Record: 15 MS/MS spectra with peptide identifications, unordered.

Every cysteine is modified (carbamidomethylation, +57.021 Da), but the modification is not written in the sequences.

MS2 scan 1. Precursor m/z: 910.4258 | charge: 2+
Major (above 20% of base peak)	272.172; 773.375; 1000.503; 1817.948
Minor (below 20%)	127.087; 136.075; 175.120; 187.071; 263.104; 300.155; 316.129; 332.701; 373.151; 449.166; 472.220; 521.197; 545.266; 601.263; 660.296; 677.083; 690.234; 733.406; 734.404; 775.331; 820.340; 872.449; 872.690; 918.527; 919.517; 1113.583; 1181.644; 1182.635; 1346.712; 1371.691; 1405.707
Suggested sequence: ADFDSGNIQVIDASDPR
Confidence: confident, 99%
Close rivals: none
PTMs: none; Molecular formula: C76H118N22O30; Neutral mass: 1818.837 Da; Residues the ladder does not order: A1-D2, F3-D4, S5-N7, A13-D15
Annotation:
175.120 y1
272.172 y2
545.266 y5
660.296 y6
773.375 y7
872.449 y8
1000.503 y9
1113.583 y10
1371.691 y13
187.071 b2
449.166 b4
820.340 b8
316.129 b3-H2O
690.234 b7-NH3
263.104 int. DF
300.155 int. IDA

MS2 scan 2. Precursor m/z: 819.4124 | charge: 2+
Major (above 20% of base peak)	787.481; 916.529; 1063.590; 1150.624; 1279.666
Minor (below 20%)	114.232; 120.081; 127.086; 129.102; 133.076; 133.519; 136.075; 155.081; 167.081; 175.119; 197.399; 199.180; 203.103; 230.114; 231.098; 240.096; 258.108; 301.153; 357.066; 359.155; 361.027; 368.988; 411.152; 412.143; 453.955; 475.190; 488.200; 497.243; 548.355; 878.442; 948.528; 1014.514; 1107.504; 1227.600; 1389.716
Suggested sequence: TEQESFEPAAFLLR
Confidence: confident, 99%
Close rivals: none
PTMs: none; Molecular formula: C74H112N18O24; Neutral mass: 1636.810 Da; Residues the ladder does not order: T1-E2, P8-A10, F11-L13
Annotation:
175.119 y1
548.355 y4
787.481 y7
916.529 y8
1063.590 y9
1150.624 y10
1279.666 y11
231.098 b2
359.155 b3
488.200 b4
1389.716 y12-H2O
203.103 a2
230.114 int. EQ-CO
240.096 int. EQ-H2O
258.108 int. EQ
120.081 immonium F

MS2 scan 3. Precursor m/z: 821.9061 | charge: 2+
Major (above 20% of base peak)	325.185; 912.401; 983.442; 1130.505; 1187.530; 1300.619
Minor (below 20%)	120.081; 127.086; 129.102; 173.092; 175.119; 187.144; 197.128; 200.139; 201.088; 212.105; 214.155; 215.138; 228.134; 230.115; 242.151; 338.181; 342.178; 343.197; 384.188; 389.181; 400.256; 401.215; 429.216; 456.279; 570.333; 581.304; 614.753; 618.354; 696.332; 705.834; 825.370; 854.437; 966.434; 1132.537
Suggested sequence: LTQLGFASEDSGVYR
Confidence: confident, 99%
Close rivals: none
PTMs: none; Molecular formula: C72H111N19O25; Neutral mass: 1641.798 Da; Residues the ladder does not order: L1-T2, S11-V13
Annotation:
175.119 y1
338.181 y2
581.304 y5
696.332 y6
825.370 y7
912.401 y8
983.442 y9
1130.505 y10
1187.530 y11
1300.619 y12
215.138 b2
343.197 b3
456.279 b4
705.834 y13-H2O++
197.128 b2-H2O
325.185 b3-H2O
187.144 a2
212.105 int. TQ-H2O
214.155 int. QL-CO
230.115 int. TQ
242.151 int. QL
120.081 immonium F

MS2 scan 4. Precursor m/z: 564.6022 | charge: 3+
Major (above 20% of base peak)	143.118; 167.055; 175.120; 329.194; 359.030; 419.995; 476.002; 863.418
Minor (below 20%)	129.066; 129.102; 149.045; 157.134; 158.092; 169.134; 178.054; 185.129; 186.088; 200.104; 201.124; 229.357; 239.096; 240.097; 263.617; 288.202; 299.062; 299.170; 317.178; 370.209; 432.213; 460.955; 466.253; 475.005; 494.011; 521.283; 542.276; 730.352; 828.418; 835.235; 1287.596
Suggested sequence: IANAVEACPANDHPGR
Confidence: probable, 90%
Close rivals: none
PTMs: only the fixed ones; Molecular formula: C69H110N24O24S; Neutral mass: 1690.785 Da; Residues the ladder does not order: I1-A2, V5-C8, P9-D12, P14-G15
Annotation:
175.120 y1
329.194 y3
466.253 y4
863.418 y8
432.213 y8++
185.129 b2
299.170 b3
370.209 b4
158.092 y1-NH3
157.134 a2

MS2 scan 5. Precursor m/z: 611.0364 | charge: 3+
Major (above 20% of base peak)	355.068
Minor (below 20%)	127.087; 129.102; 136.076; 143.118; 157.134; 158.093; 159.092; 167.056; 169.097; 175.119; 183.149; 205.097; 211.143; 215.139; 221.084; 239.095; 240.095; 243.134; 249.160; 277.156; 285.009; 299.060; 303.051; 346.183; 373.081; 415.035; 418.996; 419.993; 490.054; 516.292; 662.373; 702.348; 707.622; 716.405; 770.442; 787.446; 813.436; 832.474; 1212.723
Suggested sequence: LYLTKPLGIGILTTAEK
Confidence: probable, 90%
Close rivals: none
PTMs: none; Molecular formula: C86H147N19O24; Neutral mass: 1830.087 Da; Residues the ladder does not order: L1-Y2, L3-K5, P6-I9, G10-I11, L12-K17
Annotation:
662.373 y6
832.474 y8
1212.723 y12
277.156 b2
129.102 y1-H2O
249.160 a2
136.076 immonium Y

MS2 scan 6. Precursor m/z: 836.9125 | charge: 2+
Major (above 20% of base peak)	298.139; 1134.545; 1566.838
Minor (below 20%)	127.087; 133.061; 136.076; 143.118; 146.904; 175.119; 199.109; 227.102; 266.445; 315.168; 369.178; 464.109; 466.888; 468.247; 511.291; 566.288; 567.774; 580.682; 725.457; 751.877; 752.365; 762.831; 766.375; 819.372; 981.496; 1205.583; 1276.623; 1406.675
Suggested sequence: GLPEAAPAEAAEYVER
Confidence: probable, 90%
Close rivals: none
PTMs: none; Molecular formula: C73H113N19O26; Neutral mass: 1671.810 Da; Residues the ladder does not order: G1-E4, P7-A10, A11-E15
Annotation:
175.119 y1
766.375 y6
1134.545 y10
567.774 y10++
1205.583 y11
1276.623 y12
468.247 b5
143.118 a2
199.109 int. PE-CO
227.102 int. PE
298.139 int. PEA
369.178 int. PEAA
136.076 immonium Y

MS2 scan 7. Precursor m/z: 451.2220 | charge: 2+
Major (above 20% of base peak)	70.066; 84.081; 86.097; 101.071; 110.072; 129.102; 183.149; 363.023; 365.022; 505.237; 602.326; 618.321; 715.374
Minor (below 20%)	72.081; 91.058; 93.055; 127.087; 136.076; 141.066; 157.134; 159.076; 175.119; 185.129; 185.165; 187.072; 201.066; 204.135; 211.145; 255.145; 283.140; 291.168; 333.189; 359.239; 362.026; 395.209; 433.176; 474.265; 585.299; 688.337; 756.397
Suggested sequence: GEPIGDSAR
Confidence: confident, 98%
Close rivals: none
PTMs: none; Molecular formula: C36H60N12O15; Neutral mass: 900.429 Da; Residues the ladder does not order: G1-E2, G5-D6, S7-A8
Annotation:
175.119 y1
333.189 y3
505.237 y5
618.321 y6
715.374 y7
187.072 b2
159.076 a2
70.066 immonium P
86.097 immonium L/I

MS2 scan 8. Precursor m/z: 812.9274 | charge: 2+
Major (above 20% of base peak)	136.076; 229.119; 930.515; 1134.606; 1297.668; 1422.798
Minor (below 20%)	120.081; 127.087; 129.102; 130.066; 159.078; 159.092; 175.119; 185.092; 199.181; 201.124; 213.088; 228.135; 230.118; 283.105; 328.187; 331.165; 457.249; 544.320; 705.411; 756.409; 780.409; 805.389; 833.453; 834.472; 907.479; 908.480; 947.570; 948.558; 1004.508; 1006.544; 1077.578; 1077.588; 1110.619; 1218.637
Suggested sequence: DLVYGFPQQFAALR
Confidence: confident, 99%
Close rivals: none
PTMs: none; Molecular formula: C77H113N19O20; Neutral mass: 1623.840 Da; Residues the ladder does not order: D1-L2, P7-Q8, Q9-L13
Annotation:
175.119 y1
705.411 y6
930.515 y8
1077.588 y9
1134.606 y10
1297.668 y11
229.119 b2
328.187 b3
457.249 y8-NH3++
201.124 a2
120.081 immonium F
136.076 immonium Y

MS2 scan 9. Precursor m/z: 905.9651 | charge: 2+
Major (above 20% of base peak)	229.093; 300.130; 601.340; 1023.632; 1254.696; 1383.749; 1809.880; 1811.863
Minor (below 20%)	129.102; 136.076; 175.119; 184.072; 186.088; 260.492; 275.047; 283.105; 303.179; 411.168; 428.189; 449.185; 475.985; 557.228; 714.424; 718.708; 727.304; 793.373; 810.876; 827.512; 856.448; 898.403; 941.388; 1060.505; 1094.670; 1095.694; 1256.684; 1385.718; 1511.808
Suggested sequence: NNAQECAPVLIGQLQR
Confidence: confident, 99%
Close rivals: none
PTMs: only the fixed ones; Molecular formula: C75H127N25O25S; Neutral mass: 1809.916 Da; Residues the ladder does not order: P8-V9, G12-L14
Annotation:
175.119 y1
303.179 y2
601.340 y5
714.424 y6
827.512 y7
1023.632 y9
1094.670 y10
1254.696 y11
1383.749 y12
1511.808 y13
229.093 b2
300.130 b3
428.189 b4
557.228 b5
283.105 b3-NH3
411.168 b4-NH3
186.088 int. NA

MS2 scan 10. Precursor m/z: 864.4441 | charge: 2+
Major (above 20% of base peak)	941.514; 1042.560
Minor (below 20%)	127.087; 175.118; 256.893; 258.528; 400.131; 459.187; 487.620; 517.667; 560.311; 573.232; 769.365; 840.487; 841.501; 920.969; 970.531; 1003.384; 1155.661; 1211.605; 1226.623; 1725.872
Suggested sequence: DPVM(+15.99)NLTPGQVGQSLR
Confidence: probable, 90%
Close rivals: none
PTMs: oxidation on M4; Molecular formula: C72H122N22O25S; Neutral mass: 1726.874 Da; Residues the ladder does not order: D1-M4, P8-V11, G12-L15
Annotation:
175.118 y1
560.311 y5
941.514 y9
1042.560 y10
459.187 b4
573.232 b5

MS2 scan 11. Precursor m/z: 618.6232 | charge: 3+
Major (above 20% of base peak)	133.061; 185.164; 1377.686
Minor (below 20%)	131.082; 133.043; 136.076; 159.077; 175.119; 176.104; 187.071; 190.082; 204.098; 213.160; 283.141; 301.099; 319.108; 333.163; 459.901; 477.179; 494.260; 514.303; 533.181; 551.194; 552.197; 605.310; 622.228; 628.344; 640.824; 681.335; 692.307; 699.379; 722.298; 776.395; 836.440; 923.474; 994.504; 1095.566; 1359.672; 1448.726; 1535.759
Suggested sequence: TGCSAPANTASHANPIER
Confidence: confident, 99%
Close rivals: none
PTMs: only the fixed ones; Molecular formula: C74H120N26O28S; Neutral mass: 1852.848 Da; Residues the ladder does not order: T1-G2, P15-E17
Annotation:
175.119 y1
514.303 y4
628.344 y5
699.379 y6
836.440 y7
923.474 y8
994.504 y9
1095.566 y10
605.310 y11++
640.824 y12++
1377.686 y13
1448.726 y14
1535.759 y15
159.077 b2
319.108 b3
477.179 b5
1359.672 y13-H2O
301.099 b3-H2O
131.082 a2
283.141 int. PAN
133.043 immonium C(cam)

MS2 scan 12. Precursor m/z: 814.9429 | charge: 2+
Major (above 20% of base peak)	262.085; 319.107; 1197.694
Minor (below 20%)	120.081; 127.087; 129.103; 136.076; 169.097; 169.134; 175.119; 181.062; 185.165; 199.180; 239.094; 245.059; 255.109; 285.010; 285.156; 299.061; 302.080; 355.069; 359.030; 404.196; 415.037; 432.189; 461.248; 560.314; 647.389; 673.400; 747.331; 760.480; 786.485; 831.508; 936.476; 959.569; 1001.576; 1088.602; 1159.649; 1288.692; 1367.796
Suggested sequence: NM(+15.99)GLPVSQLIVATNR
Confidence: confident, 99%
Close rivals: none
PTMs: oxidation on M2; Molecular formula: C69H121N21O22S; Neutral mass: 1627.871 Da; Residues the ladder does not order: N1-M2, P5-V6, S7-Q8, A12-N14
Annotation:
175.119 y1
461.248 y4
560.314 y5
673.400 y6
786.485 y7
1001.576 y9
1197.694 y11
1367.796 y13
262.085 b2
319.107 b3
432.189 b4
647.389 y12-NH3++
245.059 b2-NH3
255.109 b3-CH4SO
302.080 b3-NH3
404.196 a4

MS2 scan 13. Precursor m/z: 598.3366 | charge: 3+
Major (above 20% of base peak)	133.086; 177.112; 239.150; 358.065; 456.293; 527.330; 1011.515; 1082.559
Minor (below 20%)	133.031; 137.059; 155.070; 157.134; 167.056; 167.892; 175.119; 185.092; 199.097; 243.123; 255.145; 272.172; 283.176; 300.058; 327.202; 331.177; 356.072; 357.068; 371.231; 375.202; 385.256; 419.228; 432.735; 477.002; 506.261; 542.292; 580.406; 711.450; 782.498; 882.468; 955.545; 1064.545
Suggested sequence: SPLPFPATAEALAAALPR
Confidence: confident, 99%
Close rivals: none
PTMs: none; Molecular formula: C83H133N21O23; Neutral mass: 1791.988 Da; Residues the ladder does not order: S1-P2, L3-F5, P6-A9, L12-A13
Annotation:
175.119 y1
272.172 y2
385.256 y3
456.293 y4
527.330 y5
711.450 y7
185.092 b2
542.292 b5
882.468 b9
1011.515 b10
1082.559 b11
255.145 y2-NH3
1064.545 b11-H2O
327.202 int. ALAA

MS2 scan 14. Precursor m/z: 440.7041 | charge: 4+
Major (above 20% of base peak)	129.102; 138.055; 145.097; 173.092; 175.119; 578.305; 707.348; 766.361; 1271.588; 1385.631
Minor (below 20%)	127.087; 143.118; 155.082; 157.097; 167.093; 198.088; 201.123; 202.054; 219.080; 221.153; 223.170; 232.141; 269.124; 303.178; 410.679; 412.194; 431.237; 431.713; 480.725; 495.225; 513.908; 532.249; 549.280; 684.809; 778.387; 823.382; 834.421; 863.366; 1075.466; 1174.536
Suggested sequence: LDYLAMDASQSADFGR
Confidence: probable, 90%
Close rivals: none
PTMs: none; Molecular formula: C75H114N20O27S; Neutral mass: 1758.787 Da; Residues the ladder does not order: L1-D2, L4-M6, D7-F14
Annotation:
175.119 y1
232.141 y2
684.809 y13++
766.361 y14++
707.348 b6
201.123 a2

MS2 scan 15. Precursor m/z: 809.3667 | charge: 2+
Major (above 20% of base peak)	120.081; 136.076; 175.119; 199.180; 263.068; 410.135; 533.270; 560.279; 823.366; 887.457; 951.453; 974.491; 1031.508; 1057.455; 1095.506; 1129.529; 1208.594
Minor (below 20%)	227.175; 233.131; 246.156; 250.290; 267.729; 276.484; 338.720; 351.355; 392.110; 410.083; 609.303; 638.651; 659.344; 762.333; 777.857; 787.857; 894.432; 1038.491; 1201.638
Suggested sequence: FDM(+15.99)IGSGM(+15.99)TLTQER
Confidence: confident, 99%
Close rivals: none
PTMs: oxidation on M3 and oxidation on M8; Molecular formula: C66H108N18O25S2; Neutral mass: 1616.719 Da; Residues the ladder does not order: F1-M3, M8-L10, T11-E13
Annotation:
175.119 y1
533.270 y4
894.432 y7
951.453 y8
1038.491 y9
1095.506 y10
1208.594 y11
410.135 b3
887.457 y8-CH4SO
974.491 y9-CH4SO
1031.508 y10-CH4SO
120.081 immonium F

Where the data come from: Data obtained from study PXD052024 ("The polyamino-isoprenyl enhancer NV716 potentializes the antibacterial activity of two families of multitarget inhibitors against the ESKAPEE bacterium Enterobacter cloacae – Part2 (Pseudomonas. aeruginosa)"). The sample comes from Pseudomonas aeruginosa BWHPSA046. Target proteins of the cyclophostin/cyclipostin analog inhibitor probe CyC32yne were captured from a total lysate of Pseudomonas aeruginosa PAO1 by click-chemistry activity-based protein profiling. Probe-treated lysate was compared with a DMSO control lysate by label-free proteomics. Enzyme used for proteolysis: trypsin. Note that the instrument was Q Exactive Plus. Multiply charged fragments may be listed at their singly charged m/z, since the data were charge-deconvoluted.